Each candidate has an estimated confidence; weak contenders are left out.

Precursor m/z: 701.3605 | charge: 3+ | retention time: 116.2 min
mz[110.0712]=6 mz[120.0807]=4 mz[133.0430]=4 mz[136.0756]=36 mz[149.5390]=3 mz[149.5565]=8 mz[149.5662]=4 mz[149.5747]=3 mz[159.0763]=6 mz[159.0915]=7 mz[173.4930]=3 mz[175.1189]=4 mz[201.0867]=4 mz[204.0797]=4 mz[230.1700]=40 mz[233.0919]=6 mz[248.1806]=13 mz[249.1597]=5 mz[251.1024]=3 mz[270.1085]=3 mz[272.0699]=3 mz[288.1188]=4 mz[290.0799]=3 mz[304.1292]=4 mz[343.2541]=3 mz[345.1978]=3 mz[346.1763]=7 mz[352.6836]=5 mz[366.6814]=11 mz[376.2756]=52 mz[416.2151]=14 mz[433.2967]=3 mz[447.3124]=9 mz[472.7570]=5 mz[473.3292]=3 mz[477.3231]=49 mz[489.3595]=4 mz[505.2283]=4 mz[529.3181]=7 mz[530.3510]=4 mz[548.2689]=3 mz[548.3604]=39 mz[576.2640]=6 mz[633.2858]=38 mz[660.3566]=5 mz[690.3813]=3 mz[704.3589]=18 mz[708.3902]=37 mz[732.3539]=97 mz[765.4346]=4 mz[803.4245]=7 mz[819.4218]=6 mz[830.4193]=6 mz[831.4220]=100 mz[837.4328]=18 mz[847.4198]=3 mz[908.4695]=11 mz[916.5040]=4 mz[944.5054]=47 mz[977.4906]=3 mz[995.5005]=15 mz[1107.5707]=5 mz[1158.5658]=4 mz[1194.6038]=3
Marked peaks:
ion	m/z
imm C(cam)	133.0430
imm Y	136.0756
int SA	159.0763
int AE	201.0867
intact tag	230.1700
int YS-H2O	233.0919
int YS	251.1024
int SAE-H2O	270.1085
int EC[+57.0215]-H2O	272.0699
int SAE	288.1188
int EC[+57.0215]	290.0799
b1	345.1978
y1	376.2756
y2	477.3231
b2	505.2283
y3-H2O	530.3510
a3	548.2689
y3	548.3604
b3	576.2640
b4	633.2858
y4-H2O	690.3813
a5	704.3589
y4	708.3902
b5	732.3539
a6	803.4245
y5-H2O	819.4218
b6	831.4220
y5	837.4328
y6	908.4695
b7	944.5054
y7-H2O	977.4906
y7	995.5005
b8	1107.5707
y8	1158.5658
b9	1194.6038
Suggested sequence: [+229.1629]-DC[+57.0215]AGVVLYSAEC[+57.0215]ATK[+229.1629]
Match probability: 99%
Monoisotopic mass: 2101.0590 Da; Mass error: +0.3 ppm; Measured neutral mass: 2101.060 Da

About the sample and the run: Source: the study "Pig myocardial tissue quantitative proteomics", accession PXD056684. The sample under study is from Sus scrofa domesticus. Sample details: strain: Large White; material: myocardial tissue. Enzyme used for proteolysis: trypsin. The mass spectrometer used was Orbitrap Fusion, with HCD as the fragmentation method.